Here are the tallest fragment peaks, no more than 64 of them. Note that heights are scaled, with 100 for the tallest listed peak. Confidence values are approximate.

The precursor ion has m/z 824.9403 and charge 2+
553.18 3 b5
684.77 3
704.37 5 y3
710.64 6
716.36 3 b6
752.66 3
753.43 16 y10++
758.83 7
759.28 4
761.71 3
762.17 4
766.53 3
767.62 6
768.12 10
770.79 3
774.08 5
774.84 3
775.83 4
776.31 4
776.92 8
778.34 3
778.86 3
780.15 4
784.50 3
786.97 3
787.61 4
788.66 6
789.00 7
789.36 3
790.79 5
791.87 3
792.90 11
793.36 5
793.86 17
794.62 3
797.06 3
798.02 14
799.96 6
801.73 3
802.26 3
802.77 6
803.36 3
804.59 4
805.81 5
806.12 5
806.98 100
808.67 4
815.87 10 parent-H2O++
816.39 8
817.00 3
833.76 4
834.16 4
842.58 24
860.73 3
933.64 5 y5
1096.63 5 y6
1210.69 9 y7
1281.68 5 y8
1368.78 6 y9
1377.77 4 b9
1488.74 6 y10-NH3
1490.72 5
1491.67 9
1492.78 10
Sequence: [Acetyl]-THSANYTQK[TMTpro]PR (almost certain, 99%)
Precursor error: +0.4 ppm
Explained intensity: 17%
Cleavages seen: 8 of 10
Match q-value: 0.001
Precursor neutral mass: 1647.866 Da

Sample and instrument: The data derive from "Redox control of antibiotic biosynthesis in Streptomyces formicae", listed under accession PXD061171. The sample analysed here came from Streptomyces formicae. Recorded for this sample: material: whole-cell biomass; medium: SFM agar; time: 5 days growth. For digestion, trypsin was used. For these measurements the instrument was Orbitrap Eclipse and fragmentation was done by CID. Fragment masses are of low resolution, good to about 0.5 m/z.